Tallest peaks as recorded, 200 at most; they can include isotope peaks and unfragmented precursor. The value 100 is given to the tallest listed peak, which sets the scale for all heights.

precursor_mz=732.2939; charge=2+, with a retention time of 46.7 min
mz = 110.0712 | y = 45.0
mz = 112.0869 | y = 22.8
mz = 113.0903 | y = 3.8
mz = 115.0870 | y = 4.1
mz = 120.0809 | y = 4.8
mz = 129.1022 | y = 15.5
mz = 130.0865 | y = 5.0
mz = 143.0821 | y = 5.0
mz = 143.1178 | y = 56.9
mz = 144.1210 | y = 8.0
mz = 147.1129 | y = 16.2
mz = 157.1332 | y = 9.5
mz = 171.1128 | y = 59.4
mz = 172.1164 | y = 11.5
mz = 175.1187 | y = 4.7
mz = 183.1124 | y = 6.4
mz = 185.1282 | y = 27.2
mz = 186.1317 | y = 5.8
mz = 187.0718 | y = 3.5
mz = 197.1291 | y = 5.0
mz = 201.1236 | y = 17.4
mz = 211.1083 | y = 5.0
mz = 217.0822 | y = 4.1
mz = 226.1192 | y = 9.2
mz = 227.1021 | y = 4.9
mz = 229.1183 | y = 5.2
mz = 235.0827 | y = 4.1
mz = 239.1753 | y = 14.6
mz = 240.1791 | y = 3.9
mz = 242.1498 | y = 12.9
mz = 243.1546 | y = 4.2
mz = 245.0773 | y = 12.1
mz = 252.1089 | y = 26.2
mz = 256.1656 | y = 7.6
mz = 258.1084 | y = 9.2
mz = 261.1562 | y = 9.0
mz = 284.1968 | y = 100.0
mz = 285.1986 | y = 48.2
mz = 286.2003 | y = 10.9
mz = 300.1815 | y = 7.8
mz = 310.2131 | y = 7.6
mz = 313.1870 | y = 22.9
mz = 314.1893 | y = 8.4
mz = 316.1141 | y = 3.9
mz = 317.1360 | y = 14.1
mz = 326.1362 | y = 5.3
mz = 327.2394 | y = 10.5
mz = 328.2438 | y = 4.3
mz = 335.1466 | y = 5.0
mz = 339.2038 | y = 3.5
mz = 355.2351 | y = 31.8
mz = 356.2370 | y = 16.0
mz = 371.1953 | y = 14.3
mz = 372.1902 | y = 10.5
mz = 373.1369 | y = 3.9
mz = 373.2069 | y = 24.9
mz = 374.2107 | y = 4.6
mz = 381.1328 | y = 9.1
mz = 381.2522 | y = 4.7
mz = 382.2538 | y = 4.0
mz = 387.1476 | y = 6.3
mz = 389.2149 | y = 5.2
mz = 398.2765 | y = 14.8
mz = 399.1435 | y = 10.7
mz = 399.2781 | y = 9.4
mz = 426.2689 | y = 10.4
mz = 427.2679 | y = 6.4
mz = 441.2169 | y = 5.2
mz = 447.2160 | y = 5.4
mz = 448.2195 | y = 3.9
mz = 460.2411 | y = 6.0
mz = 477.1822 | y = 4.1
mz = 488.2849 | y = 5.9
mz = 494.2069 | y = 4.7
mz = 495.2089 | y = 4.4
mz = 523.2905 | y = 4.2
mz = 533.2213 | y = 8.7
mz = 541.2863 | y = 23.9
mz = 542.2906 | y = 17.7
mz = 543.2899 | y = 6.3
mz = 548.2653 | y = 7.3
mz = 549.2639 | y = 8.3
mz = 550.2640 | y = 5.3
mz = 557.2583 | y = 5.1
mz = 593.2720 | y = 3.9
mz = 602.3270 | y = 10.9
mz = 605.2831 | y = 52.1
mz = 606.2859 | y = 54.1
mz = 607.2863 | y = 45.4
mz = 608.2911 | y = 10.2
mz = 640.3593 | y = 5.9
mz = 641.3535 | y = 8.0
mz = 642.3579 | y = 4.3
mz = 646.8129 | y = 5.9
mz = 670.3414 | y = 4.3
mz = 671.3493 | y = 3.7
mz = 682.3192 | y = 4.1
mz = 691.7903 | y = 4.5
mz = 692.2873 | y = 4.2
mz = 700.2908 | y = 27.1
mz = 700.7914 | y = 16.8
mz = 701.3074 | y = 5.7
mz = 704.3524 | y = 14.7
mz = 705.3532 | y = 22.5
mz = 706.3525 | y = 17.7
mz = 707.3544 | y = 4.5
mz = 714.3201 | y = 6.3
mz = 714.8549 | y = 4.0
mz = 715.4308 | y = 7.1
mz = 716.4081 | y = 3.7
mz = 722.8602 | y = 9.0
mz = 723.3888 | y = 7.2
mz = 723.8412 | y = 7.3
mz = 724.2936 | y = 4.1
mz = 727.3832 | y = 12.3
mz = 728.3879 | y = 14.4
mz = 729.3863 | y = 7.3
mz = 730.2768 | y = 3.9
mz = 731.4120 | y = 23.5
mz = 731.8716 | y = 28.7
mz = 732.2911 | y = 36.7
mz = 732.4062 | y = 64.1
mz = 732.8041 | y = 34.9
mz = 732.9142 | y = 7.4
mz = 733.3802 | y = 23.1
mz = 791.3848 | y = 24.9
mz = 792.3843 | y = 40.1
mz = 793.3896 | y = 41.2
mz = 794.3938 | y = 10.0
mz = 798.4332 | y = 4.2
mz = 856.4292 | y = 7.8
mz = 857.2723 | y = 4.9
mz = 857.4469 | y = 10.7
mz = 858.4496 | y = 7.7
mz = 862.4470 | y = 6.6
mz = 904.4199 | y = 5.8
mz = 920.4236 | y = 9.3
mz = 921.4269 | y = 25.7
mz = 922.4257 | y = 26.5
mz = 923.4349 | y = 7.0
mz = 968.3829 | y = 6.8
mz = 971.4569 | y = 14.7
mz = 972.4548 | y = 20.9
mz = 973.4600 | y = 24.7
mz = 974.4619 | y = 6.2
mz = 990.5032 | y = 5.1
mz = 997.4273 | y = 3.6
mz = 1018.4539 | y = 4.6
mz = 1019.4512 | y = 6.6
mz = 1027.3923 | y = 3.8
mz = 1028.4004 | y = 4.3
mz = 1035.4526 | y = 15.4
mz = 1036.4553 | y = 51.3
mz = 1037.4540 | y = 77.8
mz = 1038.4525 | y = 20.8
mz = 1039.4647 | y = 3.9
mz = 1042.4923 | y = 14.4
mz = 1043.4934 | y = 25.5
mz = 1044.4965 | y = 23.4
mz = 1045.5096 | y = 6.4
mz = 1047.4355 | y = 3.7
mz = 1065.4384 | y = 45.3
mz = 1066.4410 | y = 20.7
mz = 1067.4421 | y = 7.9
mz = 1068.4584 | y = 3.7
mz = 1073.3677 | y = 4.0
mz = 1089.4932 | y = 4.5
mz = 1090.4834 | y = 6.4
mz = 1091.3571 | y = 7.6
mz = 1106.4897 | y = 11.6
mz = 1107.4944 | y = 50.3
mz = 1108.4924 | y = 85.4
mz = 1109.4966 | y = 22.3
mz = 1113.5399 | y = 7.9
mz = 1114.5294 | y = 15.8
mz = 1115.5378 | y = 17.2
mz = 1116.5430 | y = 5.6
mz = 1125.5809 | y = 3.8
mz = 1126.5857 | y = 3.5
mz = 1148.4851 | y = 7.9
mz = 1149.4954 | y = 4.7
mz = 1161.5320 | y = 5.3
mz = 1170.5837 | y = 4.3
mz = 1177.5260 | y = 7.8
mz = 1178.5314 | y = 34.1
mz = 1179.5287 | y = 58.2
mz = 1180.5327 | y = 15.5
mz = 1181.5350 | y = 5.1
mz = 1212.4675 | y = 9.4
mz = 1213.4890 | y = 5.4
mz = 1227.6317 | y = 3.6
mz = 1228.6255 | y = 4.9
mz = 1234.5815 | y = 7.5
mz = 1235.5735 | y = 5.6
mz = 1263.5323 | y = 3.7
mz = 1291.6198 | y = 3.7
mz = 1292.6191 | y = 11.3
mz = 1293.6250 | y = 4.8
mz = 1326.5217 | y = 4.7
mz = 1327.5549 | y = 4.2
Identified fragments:
110.0712 → imm(H)
120.0809 → imm(F)
129.1022 → y1-H2O
130.0865 → y1-NH3
147.1129 → y1
235.0827 → b2-NH3
252.1089 → b2
335.1466 → b3-CH4SO
373.2069 → y3
374.2107 → y3 isotope
381.1328 → b3-H2O
399.1435 → b3
460.2411 → y4
533.2213 → y9²⁺
700.2908 → prec-CH4SO²⁺
700.7914 → prec-CH4SO²⁺ isotope
732.2911 → prec²⁺
857.2723 → b7
968.3829 → y8
1047.4355 → y9-H2O
1065.4384 → y9
1066.4410 → y9 isotope
1067.4421 → y9 2nd isotope
1073.3677 → b9-H2O
1212.4675 → y10
1326.5217 → y11
Likeliest peptide: HNM(ox)PPC(mmts)DFSPEK
Conf.: 90%
Alternative assignments: none in contention
PTMs: oxidation on M3 and methylthio (MMTS) blocking on C6 | Mass error: +3.6 ppm | Intensity explained: 13% | Bond coverage: 8 of 11 | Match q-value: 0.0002 | Taxon: Rattus norvegicus | Measured neutral mass: 1462.573 Da

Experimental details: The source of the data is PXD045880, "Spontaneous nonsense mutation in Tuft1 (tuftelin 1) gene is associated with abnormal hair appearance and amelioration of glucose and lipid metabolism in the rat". Taxon: Rattus norvegicus. The sample: strain: BXH6 recombinant inbred; material: liver; genotype: wild type. The protease here was trypsin. Tandem mass spectra were obtained on Orbitrap Exploris 480 by means of HCD fragmentation.